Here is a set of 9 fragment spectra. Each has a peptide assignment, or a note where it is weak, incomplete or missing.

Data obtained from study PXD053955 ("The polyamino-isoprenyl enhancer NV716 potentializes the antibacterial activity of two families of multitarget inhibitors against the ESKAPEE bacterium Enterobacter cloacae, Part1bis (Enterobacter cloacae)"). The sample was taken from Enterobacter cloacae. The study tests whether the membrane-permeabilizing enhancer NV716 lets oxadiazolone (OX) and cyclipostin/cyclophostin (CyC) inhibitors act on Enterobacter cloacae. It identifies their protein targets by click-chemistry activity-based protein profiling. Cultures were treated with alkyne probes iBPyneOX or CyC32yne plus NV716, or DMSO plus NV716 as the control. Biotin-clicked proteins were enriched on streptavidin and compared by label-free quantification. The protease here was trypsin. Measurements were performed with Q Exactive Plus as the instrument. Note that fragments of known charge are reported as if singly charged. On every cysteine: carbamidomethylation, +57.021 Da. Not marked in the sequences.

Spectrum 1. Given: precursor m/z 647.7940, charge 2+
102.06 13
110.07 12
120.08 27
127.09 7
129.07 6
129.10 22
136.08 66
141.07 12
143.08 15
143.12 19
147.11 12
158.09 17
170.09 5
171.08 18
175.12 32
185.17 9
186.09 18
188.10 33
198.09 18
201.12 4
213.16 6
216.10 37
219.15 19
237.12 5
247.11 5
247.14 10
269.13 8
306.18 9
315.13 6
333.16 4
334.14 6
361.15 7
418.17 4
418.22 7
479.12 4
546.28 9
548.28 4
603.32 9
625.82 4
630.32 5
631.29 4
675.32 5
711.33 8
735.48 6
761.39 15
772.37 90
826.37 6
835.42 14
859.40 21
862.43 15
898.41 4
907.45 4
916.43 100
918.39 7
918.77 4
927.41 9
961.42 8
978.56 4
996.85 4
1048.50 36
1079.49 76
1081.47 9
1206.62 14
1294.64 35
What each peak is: none
Suggested sequence: unknown
Precursor neutral mass: 1293.573 Da

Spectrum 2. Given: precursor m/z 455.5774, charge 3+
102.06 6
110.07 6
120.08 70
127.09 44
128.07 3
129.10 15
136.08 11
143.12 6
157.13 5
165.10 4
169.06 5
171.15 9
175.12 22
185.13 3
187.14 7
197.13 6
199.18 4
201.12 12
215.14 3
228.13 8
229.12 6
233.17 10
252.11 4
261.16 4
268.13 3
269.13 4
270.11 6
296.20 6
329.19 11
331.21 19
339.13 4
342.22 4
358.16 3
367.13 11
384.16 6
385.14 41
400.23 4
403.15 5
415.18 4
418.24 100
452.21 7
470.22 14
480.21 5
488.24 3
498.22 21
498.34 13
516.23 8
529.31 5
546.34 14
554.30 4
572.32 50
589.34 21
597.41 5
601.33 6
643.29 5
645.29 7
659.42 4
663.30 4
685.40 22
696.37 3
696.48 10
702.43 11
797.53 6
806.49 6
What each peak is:
175.12: y1
331.21: y3
418.24: y4
589.34: y5
702.43: y6
403.15: b4
516.23: b5
663.30: b6
400.23: y4-H2O
572.32: y5-NH3
685.40: y6-NH3
169.06: b2-H2O
270.11: b3-H2O
385.14: b4-H2O
498.22: b5-H2O
645.29: b6-H2O
102.06: a1
488.24: a5
201.12: internal DL-CO
229.12: internal DL
233.17: internal LF-CO
261.16: internal LF
120.08: imm(F)
Suggested sequence: EGTDLFLK[Carbamyl]SGVR, probability 0.90
Mass error: +0.6 ppm | Precursor neutral mass: 1363.710 Da | Stretches of unproven order: E1-D4, G10-V11

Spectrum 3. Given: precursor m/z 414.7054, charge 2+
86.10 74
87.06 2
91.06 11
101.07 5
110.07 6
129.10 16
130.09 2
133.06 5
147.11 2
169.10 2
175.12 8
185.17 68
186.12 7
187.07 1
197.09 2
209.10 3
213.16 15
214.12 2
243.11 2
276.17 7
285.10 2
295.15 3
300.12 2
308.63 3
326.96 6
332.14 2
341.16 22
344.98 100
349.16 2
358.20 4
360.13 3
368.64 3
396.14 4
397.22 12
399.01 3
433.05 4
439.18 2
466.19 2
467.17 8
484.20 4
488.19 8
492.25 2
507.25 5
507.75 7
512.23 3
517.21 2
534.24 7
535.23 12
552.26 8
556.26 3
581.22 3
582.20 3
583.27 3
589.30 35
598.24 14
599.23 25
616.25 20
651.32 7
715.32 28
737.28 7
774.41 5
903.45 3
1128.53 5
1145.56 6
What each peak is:
133.06: y1
341.16: y3
488.19: y4
616.25: y5
308.63: y5(2+)
715.32: y6
213.16: b2
187.07: y2-NH3
552.26: y5-CH4SO
599.23: y5-NH3
300.12: y5-NH3(2+)
651.32: y6-CH4SO
185.17: a2
209.10: internal HA
285.10: internal M[Oxidation]H
484.20: internal QM[Oxidation]HA
512.23: internal VQM[Oxidation]H
86.10: imm(L/I)
87.06: imm(N)
101.07: imm(Q)
110.07: imm(H)
Suggested sequence: IVQM[Oxidation]HAN, probability 0.99
Mass error: +0.3 ppm | Precursor neutral mass: 827.396 Da | Stretches of unproven order: H5-A6

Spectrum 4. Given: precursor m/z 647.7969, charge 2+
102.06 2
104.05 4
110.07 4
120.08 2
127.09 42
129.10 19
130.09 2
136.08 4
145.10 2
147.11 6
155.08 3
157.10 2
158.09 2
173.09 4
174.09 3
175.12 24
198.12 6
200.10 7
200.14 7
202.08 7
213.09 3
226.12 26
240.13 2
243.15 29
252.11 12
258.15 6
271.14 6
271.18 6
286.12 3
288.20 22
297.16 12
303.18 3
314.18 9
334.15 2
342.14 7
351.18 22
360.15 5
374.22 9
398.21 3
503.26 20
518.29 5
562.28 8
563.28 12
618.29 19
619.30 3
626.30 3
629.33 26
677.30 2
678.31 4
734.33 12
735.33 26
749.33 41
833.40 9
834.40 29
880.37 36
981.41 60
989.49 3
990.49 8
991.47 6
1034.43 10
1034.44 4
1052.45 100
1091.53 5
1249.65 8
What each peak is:
175.12: y1
303.18: y2
981.41: y8
1052.45: y9
243.15: b2
314.18: b3
158.09: y1-NH3
1034.44: y9-H2O
226.12: b2-NH3
297.16: b3-NH3
102.06: imm(E)
104.05: imm(M)
Suggested sequence: AK[Carbamyl]AAMMDETQR, probability 0.25
Precursor neutral mass: 1293.579 Da

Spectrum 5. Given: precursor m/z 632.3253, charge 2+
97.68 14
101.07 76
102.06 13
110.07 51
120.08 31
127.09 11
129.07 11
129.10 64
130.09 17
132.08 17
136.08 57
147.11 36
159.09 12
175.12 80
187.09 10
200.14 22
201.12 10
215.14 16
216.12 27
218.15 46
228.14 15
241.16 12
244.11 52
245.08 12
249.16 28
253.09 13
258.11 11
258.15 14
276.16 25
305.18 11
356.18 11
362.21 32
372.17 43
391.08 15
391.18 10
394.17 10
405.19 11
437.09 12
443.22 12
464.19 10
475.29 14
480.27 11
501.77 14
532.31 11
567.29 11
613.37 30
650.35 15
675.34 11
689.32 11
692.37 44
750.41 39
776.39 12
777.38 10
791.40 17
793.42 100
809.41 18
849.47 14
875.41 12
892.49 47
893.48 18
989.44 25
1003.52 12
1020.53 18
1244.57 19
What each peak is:
175.12: y1
692.37: y6
793.42: y7
892.49: y8
1020.53: y9
244.11: b2
372.17: b3
675.34: y6-NH3
776.39: y7-NH3
1003.52: y9-NH3
501.77: y9-H2O(2+)
216.12: a2
258.15: internal VTG
101.07: imm(Q)
159.09: imm(W)
Suggested sequence: GWQVTGSK[Carbamyl]TTR, probability 0.80
Precursor neutral mass: 1262.636 Da

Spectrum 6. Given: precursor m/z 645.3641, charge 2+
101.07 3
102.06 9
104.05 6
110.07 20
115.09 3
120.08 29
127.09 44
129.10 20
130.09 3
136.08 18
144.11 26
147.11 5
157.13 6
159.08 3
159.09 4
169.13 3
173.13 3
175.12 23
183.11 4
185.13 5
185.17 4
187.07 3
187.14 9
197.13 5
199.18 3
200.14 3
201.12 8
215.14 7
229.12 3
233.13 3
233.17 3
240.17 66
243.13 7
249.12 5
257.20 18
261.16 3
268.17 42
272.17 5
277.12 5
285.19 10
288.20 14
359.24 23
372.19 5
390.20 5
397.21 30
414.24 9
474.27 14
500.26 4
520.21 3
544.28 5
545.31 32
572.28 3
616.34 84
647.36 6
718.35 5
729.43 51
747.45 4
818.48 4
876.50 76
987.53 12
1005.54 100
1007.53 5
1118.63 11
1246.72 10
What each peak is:
175.12: y1
288.20: y2
359.24: y3
474.27: y4
545.31: y5
616.34: y6
729.43: y7
876.50: y8
1005.54: y9
1118.63: y10
285.19: b2
414.24: b3
987.53: y9-H2O
268.17: b2-NH3
397.21: b3-NH3
544.28: b4-NH3
144.11: a1
257.20: a2
157.13: internal LA-CO
159.08: internal AD-CO
185.13: internal LA
187.07: internal AD
215.14: internal LE-CO
233.17: internal FL-CO
243.13: internal LE
249.12: internal EF-CO
261.16: internal FL
277.12: internal EF
372.19: internal LEF-H2O
390.20: internal LEF
102.06: imm(E)
120.08: imm(F)
Suggested sequence: K[Carbamyl]LEFLAADALR, probability 0.90
Mass error: -0.2 ppm | Precursor neutral mass: 1288.714 Da | Stretches of unproven order: none

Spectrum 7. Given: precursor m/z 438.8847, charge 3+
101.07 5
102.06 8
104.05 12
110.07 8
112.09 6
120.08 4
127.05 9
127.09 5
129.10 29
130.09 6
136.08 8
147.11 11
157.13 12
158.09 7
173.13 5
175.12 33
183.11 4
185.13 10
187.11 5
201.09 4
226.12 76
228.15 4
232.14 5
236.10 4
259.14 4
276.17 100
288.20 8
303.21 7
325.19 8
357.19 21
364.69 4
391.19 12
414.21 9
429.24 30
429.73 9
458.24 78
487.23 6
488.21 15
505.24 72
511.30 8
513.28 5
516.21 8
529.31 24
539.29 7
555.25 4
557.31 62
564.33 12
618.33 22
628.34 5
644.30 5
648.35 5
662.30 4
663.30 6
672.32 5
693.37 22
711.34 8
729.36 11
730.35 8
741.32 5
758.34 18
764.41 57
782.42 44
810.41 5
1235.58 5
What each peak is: none
Suggested sequence: no confident match
Precursor neutral mass: 1313.632 Da

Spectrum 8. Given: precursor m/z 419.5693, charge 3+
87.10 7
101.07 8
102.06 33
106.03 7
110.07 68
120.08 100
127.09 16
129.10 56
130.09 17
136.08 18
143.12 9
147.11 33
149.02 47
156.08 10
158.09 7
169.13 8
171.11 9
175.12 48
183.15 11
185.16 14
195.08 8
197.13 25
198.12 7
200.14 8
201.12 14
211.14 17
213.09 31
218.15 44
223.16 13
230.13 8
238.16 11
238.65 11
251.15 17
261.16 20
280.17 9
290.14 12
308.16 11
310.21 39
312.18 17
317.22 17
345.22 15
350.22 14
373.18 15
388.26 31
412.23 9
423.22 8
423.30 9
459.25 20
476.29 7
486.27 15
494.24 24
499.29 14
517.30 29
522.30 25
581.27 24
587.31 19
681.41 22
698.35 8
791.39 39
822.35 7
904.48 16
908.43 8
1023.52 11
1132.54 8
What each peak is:
175.12: y1
312.18: y2
459.25: y3
230.13: y3(2+)
587.31: y5
791.39: y7
904.48: y8
350.22: b3
158.09: y1-NH3
185.16: a2
110.07: imm(H)
120.08: imm(F)
Suggested sequence: IVHLGFGAFHR isolated at M+3, probability 0.90
Precursor neutral mass: 1255.686 Da (M+3 peak) | Stretches of unproven order: I1-H3, G5-F6, G7-A8

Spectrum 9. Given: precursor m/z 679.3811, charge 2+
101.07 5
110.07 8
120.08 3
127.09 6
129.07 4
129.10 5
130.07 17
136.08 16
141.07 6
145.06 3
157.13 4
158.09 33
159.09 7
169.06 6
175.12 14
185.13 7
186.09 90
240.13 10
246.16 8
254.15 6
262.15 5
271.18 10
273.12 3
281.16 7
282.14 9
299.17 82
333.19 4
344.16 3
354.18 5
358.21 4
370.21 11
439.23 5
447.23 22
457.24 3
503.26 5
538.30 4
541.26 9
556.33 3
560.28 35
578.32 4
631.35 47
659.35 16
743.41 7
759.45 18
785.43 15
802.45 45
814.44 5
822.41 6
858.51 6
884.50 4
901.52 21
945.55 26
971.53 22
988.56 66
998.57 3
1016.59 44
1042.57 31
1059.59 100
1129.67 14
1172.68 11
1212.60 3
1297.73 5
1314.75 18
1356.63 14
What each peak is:
175.12: y1
262.15: y2
333.19: y3
447.23: y4
631.35: y6
802.45: y7
901.52: y8
988.56: y9
1059.59: y10
1172.68: y11
186.09: b2
299.17: b3
370.21: b4
457.24: b5
785.43: y7-NH3
884.50: y8-NH3
971.53: y9-NH3
1042.57: y10-NH3
169.06: b2-NH3
281.16: b3-H2O
282.14: b3-NH3
439.23: b5-H2O
538.30: b6-H2O
158.09: a2
271.18: a3
157.13: internal AI-CO
185.13: internal AI
273.12: internal NAS
358.21: internal SVK[Carbamyl]
Suggested sequence: NAIASVK[Carbamyl]AINASR, probability 0.90
Mass error: +0.2 ppm | Precursor neutral mass: 1356.748 Da | Stretches of unproven order: N1-A2, A8-I9